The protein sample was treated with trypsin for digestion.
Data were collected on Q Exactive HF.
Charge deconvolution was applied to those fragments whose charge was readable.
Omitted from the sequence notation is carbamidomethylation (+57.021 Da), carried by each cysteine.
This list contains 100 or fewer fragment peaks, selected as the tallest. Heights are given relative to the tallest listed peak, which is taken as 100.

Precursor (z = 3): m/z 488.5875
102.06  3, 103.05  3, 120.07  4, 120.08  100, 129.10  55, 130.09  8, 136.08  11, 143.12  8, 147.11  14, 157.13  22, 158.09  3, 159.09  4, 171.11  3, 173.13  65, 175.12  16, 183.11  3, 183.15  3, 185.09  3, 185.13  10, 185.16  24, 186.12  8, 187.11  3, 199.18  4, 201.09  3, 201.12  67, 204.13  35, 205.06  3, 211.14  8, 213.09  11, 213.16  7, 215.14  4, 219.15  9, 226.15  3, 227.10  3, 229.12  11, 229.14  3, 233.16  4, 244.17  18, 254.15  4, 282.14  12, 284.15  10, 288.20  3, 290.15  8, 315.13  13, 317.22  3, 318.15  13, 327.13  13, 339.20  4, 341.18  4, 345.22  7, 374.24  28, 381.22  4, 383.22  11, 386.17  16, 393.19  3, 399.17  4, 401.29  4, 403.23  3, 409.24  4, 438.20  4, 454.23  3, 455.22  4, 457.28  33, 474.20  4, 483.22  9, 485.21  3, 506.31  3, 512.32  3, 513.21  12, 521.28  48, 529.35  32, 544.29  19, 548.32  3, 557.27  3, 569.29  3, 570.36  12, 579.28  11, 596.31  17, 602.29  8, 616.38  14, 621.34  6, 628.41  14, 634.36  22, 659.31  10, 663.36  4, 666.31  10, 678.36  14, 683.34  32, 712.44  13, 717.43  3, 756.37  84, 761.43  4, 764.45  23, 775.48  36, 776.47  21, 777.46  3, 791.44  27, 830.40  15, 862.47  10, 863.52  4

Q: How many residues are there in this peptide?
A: 13 residues.

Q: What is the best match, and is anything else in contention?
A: DIKPDNFLM(ox)GIGK (prob. 90%)

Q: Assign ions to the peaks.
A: 120.08 = F immonium, 129.10 = y1-H2O, 130.09 = y1-NH3, 147.11 = y1, 186.12 = y2-H2O, 187.11 = y2-NH3, 201.12 = a2, 204.13 = y2, 229.12 = b2, 317.22 = y3, 318.15 = internal LM(ox)G, 327.13 = internal PDN, 339.20 = b3-H2O, 341.18 = internal KPD, 374.24 = y4, 455.22 = internal KPDN, 457.28 = y5-CH4SO, 474.20 = internal PDNF, 521.28 = y5, 569.29 = b5, 570.36 = y6-CH4SO, 634.36 = y6, 666.31 = b6-NH3, 683.34 = b6, 717.43 = y7-CH4SO, 830.40 = b7

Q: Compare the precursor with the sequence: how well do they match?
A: Error in ppm: -5.7 (calculated m/z 488.5903).

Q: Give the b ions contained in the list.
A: b2, b5, b6 and b7.

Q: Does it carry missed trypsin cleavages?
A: It has none.